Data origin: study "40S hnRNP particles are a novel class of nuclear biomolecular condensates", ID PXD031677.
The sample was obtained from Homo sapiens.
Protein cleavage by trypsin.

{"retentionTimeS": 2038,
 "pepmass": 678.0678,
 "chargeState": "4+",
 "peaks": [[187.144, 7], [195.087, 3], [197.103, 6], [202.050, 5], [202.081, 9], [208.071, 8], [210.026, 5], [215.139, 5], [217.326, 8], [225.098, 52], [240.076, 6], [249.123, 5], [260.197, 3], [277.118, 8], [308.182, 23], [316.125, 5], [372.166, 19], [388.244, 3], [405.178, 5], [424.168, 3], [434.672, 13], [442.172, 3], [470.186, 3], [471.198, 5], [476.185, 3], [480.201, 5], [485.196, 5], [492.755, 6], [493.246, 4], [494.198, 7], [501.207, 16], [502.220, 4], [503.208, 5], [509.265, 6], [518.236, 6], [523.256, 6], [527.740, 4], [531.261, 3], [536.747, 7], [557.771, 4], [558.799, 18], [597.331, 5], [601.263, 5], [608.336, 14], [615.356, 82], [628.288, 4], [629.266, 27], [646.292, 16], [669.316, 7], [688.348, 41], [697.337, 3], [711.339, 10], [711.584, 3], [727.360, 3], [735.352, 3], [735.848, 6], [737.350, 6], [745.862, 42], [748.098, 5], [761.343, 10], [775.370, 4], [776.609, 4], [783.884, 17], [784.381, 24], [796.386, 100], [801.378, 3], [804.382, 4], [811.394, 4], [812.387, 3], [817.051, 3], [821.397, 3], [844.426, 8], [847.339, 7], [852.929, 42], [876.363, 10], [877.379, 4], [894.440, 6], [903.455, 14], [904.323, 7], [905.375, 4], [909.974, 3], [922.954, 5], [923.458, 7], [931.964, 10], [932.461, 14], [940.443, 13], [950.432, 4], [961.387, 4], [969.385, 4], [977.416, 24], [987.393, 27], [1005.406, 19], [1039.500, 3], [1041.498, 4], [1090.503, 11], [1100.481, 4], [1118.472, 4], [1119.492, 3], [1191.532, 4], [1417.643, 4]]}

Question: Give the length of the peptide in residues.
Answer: Peptide length = 22 residues.

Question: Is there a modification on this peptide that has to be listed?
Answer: Yes. Present: dioxidation on W6 and carbamidomethylation on C12.

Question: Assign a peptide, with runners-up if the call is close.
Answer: SHFEQW[+31.9898]GTLTDC[+57.0215]VVMRDPNTKR
Certainty: probable

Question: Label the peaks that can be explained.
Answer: 796.386 = y13++, 615.356 = y5, 225.098 = b2, 745.862 = y12++, 852.929 = y14++, 688.348 = y11++, 987.393 = b8-H2O, 629.266 = b5, 977.416 = a8, 308.182 = y5++, 372.166 = b3, 1005.406 = b8, 558.799 = y9++, 501.207 = b4, 903.455 = y15++, 608.336 = y10++, 932.461 = y16++ 13C, 931.964 = y16++, 277.118 = int. FE, 187.144 = int. TL-CO, 923.458 = y16-H2O++ 13C, 847.339 = b6, 494.198 = b8-H2O++, 509.265 = y8++, 894.440 = y15-H2O++, 737.350 = y12-NH3++, 197.103 = a2, 601.263 = b10-H2O++, 215.139 = int. TL, 922.954 = y16-H2O++, 249.123 = int. FE-CO, 405.178 = int. FEQ, 503.208 = b8++, 1100.481 = b9-H2O, 424.168 = b6++, 531.261 = y13+++

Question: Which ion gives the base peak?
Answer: m/z 796.386 represents y13++, namely the last 13 residues (TDCVVMRDPNTKR), charge 2+.

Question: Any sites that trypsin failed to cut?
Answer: 2 missed, following R16 and K21.

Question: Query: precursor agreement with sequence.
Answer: Expected m/z 678.0682; deviation -0.5 ppm.